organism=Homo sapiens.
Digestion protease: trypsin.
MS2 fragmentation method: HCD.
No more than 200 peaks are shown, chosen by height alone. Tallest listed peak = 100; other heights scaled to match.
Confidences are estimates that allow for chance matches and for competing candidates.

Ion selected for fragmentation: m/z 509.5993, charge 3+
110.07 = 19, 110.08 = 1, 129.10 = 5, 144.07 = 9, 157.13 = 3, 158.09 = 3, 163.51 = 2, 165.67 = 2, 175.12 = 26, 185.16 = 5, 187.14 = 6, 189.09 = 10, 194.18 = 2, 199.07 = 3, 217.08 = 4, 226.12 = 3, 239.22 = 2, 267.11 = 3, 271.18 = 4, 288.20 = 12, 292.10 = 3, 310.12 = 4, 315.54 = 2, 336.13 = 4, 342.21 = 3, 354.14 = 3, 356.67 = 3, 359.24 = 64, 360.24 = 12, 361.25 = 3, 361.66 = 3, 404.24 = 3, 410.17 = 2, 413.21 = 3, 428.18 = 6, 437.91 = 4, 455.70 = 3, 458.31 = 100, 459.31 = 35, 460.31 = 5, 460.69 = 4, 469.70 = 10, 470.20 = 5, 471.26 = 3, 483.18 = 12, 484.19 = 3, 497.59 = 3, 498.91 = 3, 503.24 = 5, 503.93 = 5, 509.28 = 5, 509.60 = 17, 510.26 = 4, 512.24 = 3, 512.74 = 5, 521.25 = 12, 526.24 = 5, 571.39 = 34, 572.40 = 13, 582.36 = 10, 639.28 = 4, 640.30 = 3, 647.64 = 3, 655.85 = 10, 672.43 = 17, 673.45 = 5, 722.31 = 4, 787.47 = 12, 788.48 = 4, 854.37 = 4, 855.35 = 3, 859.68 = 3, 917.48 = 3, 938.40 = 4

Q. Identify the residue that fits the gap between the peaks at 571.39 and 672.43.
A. Measured gap 101.04 versus residue mass 101.05: a match to threonine (T).

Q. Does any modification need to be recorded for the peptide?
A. Modified: yes (deamidation on Q6).

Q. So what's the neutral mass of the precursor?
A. It is 1525.776 Da, since (m/z − 1.00728) × 3 gives that value.

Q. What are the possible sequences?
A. DTHEKQ(deam)DTLVALR
Reliability: near certain
Could also be: -

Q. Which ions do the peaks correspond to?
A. y(1) at 175.12, y(2) at 288.20, y(3) at 359.24, y(4) at 458.31, y(5) at 571.39, y(6) at 672.43, y(7) at 787.47, y(11)(2+) at 655.85, y(12)(3+) at 471.26, b(2) at 217.08, b(3) at 354.14, b(4) at 483.18, b(7) at 855.35, b(7)(2+) at 428.18, y(1)-17 at 158.09, y(2)-17 at 271.18, y(3)-17 at 342.21, b(2)-18 at 199.07, b(3)-18 at 336.13, b(6)-18 at 722.31, b(6)-18(2+) at 361.66, b(8)-18 at 938.40, b(8)-18(2+) at 469.70, b(9)-18(2+) at 526.24, a(2) at 189.09, precursor(3+) at 509.60, internal HE at 267.11, immonium H at 110.07, y(3) M+1 at 360.24, y(3) M+2 at 361.25, y(4) M+1 at 459.31, y(4) M+2 at 460.31, b(8)-18(2+) M+1 at 470.20, b(4) M+1 at 484.19, y(5) M+1 at 572.40, y(7) M+1 at 788.48